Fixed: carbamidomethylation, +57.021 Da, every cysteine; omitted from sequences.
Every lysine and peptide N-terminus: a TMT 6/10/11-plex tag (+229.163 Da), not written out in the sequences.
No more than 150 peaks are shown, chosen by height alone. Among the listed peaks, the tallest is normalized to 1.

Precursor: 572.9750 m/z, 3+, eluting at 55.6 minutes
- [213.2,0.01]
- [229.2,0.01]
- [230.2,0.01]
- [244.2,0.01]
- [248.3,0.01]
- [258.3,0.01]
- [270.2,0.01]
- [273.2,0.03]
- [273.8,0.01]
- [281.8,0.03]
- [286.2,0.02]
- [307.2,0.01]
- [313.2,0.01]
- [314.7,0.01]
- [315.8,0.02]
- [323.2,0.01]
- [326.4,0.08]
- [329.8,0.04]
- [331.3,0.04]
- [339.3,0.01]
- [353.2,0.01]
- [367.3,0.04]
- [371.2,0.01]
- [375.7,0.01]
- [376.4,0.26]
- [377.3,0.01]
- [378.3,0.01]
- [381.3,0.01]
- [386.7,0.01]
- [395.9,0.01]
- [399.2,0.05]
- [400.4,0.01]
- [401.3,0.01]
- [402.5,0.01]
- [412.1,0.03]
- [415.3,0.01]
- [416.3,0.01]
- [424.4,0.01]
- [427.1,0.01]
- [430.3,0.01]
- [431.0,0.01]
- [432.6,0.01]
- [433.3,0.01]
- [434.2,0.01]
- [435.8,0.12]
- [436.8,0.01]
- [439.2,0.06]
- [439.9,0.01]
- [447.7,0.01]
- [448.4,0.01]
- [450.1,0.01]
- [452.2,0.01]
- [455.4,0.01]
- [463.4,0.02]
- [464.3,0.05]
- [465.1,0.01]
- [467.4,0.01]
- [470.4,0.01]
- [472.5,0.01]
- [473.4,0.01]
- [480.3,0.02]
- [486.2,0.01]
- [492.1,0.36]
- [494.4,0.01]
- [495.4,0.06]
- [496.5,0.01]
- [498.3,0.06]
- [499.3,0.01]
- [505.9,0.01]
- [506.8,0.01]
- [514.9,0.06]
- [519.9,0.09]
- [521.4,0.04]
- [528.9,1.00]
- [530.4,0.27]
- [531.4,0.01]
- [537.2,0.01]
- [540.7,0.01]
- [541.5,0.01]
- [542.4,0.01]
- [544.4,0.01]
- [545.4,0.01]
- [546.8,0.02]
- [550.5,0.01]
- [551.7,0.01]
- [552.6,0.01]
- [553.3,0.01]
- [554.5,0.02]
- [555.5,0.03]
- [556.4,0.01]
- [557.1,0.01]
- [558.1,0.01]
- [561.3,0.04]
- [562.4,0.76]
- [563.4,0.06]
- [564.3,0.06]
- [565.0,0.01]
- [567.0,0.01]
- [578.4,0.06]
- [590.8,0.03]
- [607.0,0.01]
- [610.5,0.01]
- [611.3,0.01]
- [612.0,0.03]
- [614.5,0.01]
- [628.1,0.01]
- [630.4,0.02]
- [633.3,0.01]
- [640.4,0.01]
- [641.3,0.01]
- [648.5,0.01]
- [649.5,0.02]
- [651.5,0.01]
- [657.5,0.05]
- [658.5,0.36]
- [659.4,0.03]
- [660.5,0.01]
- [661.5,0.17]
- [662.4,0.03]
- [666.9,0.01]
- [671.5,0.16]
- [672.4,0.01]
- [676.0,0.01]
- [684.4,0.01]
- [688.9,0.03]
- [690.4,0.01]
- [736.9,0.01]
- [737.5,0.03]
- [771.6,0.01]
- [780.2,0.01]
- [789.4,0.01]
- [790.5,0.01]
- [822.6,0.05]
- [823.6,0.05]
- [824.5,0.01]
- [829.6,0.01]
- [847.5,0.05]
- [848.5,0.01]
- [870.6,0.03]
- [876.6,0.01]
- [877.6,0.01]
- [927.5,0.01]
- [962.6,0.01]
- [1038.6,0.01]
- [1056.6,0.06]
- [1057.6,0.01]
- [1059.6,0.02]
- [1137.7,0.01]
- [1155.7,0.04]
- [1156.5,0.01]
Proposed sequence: HQYPDGEVWK
Match probability: 99%
Next best: none
Modifications: only the fixed ones
Chemical formula: C74[13C]8H119N17[15N]2O21
Mass error: -0.3 ppm
Matched intensity: 68%
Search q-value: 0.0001
Precursor neutral mass: 1715.903 Da
Order taken from the database: P4-D5
Peak labels:
mz,ion
281.8,y2(2+)
329.8,b3(2+)
331.3,y3(2+)
367.3,b1
376.4,y1
377.3,y1 isotope
435.8,b5(2+)
464.3,b6(2+)
495.4,b2
496.5,b2 isotope
519.9,b7-H2O(2+)
521.4,y7-H2O(2+)
528.9,b7(2+)
530.4,y7(2+)
562.4,y2
563.4,y2 isotope
578.4,b8(2+)
612.0,y8(2+)
658.5,b3
659.4,b3 isotope
661.5,y3
671.5,b9(2+)
737.5,b4-H2O
847.5,y5
848.5,y5 isotope
870.6,b5
1056.6,b7
1057.6,b7 isotope
1155.7,b8
1156.5,b8 isotope

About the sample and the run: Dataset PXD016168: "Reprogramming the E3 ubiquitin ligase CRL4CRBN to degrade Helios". Organism: Homo sapiens. Conditions of this sample: run type: fraction series; strain: Jurkat; material: cells; health: T-cell acute lymphoblastic leukemia cell line; time: 4 hours; tmt channels: vehicle (DMSO) x3, ALV1 1 µM, ALV2 1 µM; fraction: 21. The peptides result from digestion with trypsin. Recorded with CID fragmentation (instrument: Orbitrap Fusion Lumos). Fragments were measured at unit resolution, so match them within 0.5 m/z.